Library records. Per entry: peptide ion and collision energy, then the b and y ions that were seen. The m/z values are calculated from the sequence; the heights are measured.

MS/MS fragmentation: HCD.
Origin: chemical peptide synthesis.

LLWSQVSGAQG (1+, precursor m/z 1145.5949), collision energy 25
204.098 3 y2+
227.175 2 b2+
332.156 2 y4+
413.255 13 b3+
419.188 11 y5+
500.287 11 b4+
518.257 23 y6+
628.345 45 b5+
646.315 17 y7+
727.414 100 b6+
733.348 18 y8+
814.446 31 b7+
871.467 18 b8+
919.427 21 y9+
942.504 78 b9+
1070.563 51 b10+

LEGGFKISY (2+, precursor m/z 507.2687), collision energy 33
182.081 65 y1+
243.134 94 b2+
269.113 36 y2+
300.155 11 b3+
510.292 30 y4+
632.340 41 b6+
657.361 8 y5+
714.382 10 y6+
745.424 15 b7+
771.404 100 y7+
832.456 9 b8+
900.446 43 y8+

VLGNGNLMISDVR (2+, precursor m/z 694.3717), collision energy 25
175.119 12 y1+
213.160 48 b2+
270.181 12 b3+
274.187 52 y2+
384.224 12 b4+
389.214 5 y3+
441.246 3 b5+
476.246 49 y4+
555.289 5 b6+
588.296 26 y11++
589.330 43 y5+
644.838 37 y12++
668.373 9 b7+
720.371 67 y6+
799.413 4 b8+
833.455 27 y7+
912.497 4 b9+
947.498 15 y8+
1004.519 40 y9+
1114.556 8 b11+
1118.562 16 y10+
1175.584 100 y11+
1288.668 6 y12+

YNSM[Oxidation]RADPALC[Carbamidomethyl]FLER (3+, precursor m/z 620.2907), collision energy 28
175.119 9 y1+
278.114 18 b2+
304.162 9 y2+
362.676 12 y5++
417.246 17 y3+
419.218 7 y6++
427.677 22 b7++
476.203 6 b8++
503.263 29 y8++
511.722 27 b9++
564.314 48 y4+
568.264 11 b10++
648.279 2 b11++
674.346 3 y11++
724.345 100 y5+
739.319 3 b6+
747.863 6 y12++
791.379 59 y13++
837.429 57 y6+
848.401 32 y14++
854.346 41 b7+
908.466 14 y7+
1005.519 38 y8+
1022.436 31 b9+
1120.546 2 y9+
1135.520 10 b10+

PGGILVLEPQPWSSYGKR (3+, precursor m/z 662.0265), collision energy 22
155.081 3 b2+
212.103 6 b3+
325.187 35 b4+
438.271 29 b5+
490.751 51 y8++
537.340 36 b6+
603.307 83 y10++
610.331 3 y5+
650.424 19 b7+
667.828 31 y11++
697.363 13 y6+
724.370 50 y12++
773.904 70 y13++
779.466 41 b8+
830.446 100 y14++
883.442 4 y7+
886.988 3 y15++
915.499 23 y16++
944.010 30 y17++
980.495 51 y8+
1004.578 17 b10+
1108.553 3 y9+
1205.606 10 y10+

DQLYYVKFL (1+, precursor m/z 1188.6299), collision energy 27
244.093 49 b2+
279.170 8 y2+
357.177 100 b3+
407.265 70 y3+
506.334 24 y4+
520.240 94 b4+
669.397 19 y5+
683.304 93 b5+
782.372 54 b6+
832.460 9 y6+
1057.535 79 b8+
1073.603 7 y8+

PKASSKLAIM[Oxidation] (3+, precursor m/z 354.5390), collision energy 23
166.053 80 y1+
226.155 10 b2+
279.137 10 y2+
297.192 3 b3+
300.179 9 b6++
350.174 2 y3+
356.721 12 b7++
384.224 2 b4+
392.240 41 b8++
448.782 100 b9++
463.258 2 y4+
471.256 2 b5+
482.778 4 y9++
591.353 2 y5+
599.351 6 b6+
712.435 9 b7+
783.472 15 b8+

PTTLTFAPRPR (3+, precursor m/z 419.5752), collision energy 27
175.119 1 y1+
199.108 8 b2+
263.166 1 y4++
272.172 2 y2+
298.685 1 y5++
300.155 1 b3+
372.219 4 y6++
422.743 17 y7++
479.285 19 y8++
525.326 6 y4+
529.809 81 y9++
580.333 100 y10++
596.363 3 y5+
743.431 3 y6+
844.479 4 y7+

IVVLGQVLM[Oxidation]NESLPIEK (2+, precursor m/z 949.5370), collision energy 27
147.113 3 y1+
213.160 34 b2+
276.155 11 y2+
312.228 37 b3+
389.239 3 y3+
425.312 7 b4+
482.334 4 b5+
486.292 100 y4+
599.376 7 y5+
610.392 14 b6+
686.408 9 y6+
709.461 16 b7+
737.385 3 y13++
793.927 8 y14++
815.451 5 y7+
822.545 3 b8+
843.461 5 y15++
929.494 10 y8+
969.580 3 b9+
1076.529 16 y9+
1189.613 29 y10+
1212.666 6 b11+
1288.682 13 y11+
1299.698 2 b12+
1412.782 4 b13+
1416.740 6 y12+
1473.762 23 y13+
1586.846 6 y14+

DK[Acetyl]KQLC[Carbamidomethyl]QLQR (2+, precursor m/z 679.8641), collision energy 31
175.119 15 y1+
286.140 37 b2+
303.178 12 y2+
414.235 6 b3+
416.262 9 y3+
528.779 6 b8++
537.298 45 y8++
542.293 19 b4+
544.320 13 y4+
622.351 49 y9++
655.377 6 b5+
704.351 46 y5+
815.408 2 b6+
817.435 64 y6+
943.467 2 b7+
945.493 100 y7+
1056.551 6 b8+
1073.588 41 y8+
1184.609 1 b9+

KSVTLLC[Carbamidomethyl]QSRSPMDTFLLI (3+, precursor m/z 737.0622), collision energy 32
132.102 20 y1+
216.134 3 b2+
245.186 66 y2+
315.203 4 b3+
416.250 4 b4+
529.334 10 b5+
587.324 3 b10++
630.840 7 b11++
642.419 9 b6+
744.887 10 b13++
802.400 62 b14++
852.924 94 b15++
926.458 100 b16++
930.508 3 b8+
983.000 52 b17++
1039.542 4 b18++
1260.673 3 b11+

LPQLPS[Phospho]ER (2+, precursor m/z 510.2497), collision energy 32
175.119 26 y1+
211.144 28 b2+
284.610 12 y4++
304.162 27 y2+
339.203 100 b3+
452.287 23 b4+
453.708 34 y7++
471.160 7 y3+
568.213 15 y4+
681.297 15 y5+
906.408 7 y7+

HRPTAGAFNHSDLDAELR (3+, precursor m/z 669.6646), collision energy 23
288.203 100 y2+
528.259 50 y9++
545.271 100 b10++
760.355 50 b14++
860.395 100 b16++
918.453 50 y8+